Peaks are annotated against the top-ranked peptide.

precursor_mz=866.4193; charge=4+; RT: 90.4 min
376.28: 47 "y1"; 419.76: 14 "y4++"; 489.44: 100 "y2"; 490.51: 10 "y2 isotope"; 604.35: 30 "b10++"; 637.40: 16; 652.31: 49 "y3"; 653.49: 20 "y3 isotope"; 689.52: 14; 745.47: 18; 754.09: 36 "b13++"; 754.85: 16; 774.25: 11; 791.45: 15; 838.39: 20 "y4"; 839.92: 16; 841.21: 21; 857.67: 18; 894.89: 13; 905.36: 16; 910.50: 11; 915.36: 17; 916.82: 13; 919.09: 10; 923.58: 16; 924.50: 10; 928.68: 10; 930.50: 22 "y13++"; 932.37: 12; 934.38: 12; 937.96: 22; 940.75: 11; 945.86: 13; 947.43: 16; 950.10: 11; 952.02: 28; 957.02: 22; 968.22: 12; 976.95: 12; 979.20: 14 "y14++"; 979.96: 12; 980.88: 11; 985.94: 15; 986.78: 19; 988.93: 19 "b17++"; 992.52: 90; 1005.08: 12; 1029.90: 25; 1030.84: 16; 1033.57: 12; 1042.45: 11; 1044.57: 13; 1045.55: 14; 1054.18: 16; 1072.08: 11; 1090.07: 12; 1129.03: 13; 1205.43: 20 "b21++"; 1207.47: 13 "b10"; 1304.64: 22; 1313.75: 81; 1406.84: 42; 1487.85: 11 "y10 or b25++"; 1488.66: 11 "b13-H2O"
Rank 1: C[+57.0215]NLEIIDHIVGNQPDQEM[+15.9949]QSASEWYLK[+229.1629]
Match confidence: strong
PTMs: carbamidomethylation on C1, oxidation on M18 and a TMT 6/10/11-plex tag on K27 | Calculated mass: 3461.6434 Da | Precursor mass error: +1.3 ppm | Share of listed intensity explained: 33% | Cleavages seen: 9 of 26 | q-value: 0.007 | Taxon: Mus musculus | Observed mass: 3461.648 Da

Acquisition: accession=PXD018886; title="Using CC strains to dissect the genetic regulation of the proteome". The analysed material came from Mus musculus. Conditions of this sample: material: liver; strain: Collaborative Cross inbred strains (mixed); mixed: 10 Collaborative Cross mice of both sexes plus pooled reference channel. The protease here was trypsin. Note that the data were acquired on Orbitrap Fusion Lumos with CID fragmentation. The fragment scans are low resolution (about ±0.5 m/z).